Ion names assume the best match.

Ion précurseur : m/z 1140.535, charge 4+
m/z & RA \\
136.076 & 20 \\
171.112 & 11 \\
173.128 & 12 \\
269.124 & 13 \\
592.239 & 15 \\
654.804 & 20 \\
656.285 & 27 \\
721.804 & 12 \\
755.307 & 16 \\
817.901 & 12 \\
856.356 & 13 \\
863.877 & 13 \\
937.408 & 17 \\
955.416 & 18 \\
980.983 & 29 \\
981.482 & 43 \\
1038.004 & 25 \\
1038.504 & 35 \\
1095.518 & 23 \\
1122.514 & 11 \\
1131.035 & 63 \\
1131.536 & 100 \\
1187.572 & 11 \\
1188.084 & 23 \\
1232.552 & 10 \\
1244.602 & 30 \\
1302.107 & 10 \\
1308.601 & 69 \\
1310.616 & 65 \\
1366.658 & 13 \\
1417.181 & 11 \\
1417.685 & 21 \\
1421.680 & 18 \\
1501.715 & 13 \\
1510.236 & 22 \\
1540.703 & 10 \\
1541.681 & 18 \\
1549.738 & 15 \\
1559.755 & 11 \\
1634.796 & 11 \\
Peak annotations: -
Matches: unidentified

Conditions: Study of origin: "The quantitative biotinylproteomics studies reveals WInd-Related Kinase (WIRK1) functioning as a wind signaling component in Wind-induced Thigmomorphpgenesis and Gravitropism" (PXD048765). Source organism: Arabidopsis thaliana. Instrument = Orbitrap Fusion Lumos.